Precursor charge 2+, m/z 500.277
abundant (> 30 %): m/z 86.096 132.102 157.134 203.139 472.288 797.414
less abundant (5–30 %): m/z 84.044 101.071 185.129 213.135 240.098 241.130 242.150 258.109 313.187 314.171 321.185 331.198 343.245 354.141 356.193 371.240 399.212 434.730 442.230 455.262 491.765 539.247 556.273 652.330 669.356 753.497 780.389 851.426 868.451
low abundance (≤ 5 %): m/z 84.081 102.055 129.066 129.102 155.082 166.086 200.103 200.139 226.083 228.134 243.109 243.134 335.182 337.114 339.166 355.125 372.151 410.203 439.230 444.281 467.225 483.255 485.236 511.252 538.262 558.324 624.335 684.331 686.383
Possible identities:
* QNEALLQAI	low, 45%
* ALEQNIQAL	very low, 25%
* NQEALLQAL	very low, 15%
More than one peptide fits the precursor and some of the fragments.
Neutral mass: 998.539 Da
Fragment assignments (best match): Imm-L/I = 86.096, y1+ = 132.102, y2+ = 203.139, b7+ = 797.414, b6+ = 669.356, b8+ = 868.451, b5+ = 556.273, Imm-E-H2O = 84.044, y2-H2O+ = 185.129, a1+ = 101.071, y3+ = 331.198, y3-NH3+ = 314.171, b8-NH3+ = 851.426, y3-H2O+ = 313.187, b7-NH3+ = 780.389, b3-H2O+ = 354.141, b6-NH3+ = 652.330, p-NH3++ = 491.765, b5-NH3+ = 539.247, LQ internal = 242.150, b2+ = 243.109, b3+ = 372.151, Imm-E = 102.055, b5-H2O+ = 538.262, b2-NH3+ = 226.083, QA internal = 200.103, b3-NH3+ = 355.125, y4+ = 444.281

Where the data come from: The sample analysed here came from Homo sapiens. Recorded for this sample: run type: fraction series; strain: SK-N-MC expressing HLA-A*02:01; material: cells; health: Ewing sarcoma; treatment: interferon gamma; dose: 100 IU/mL; time: 24 h; extract: HLA class I peptides (bb7.2 immunoprecipitation); fraction: 8. Take into account that no protease digestion was applied to these peptides. MS/MS on Orbitrap Fusion, fragmentation by HCD.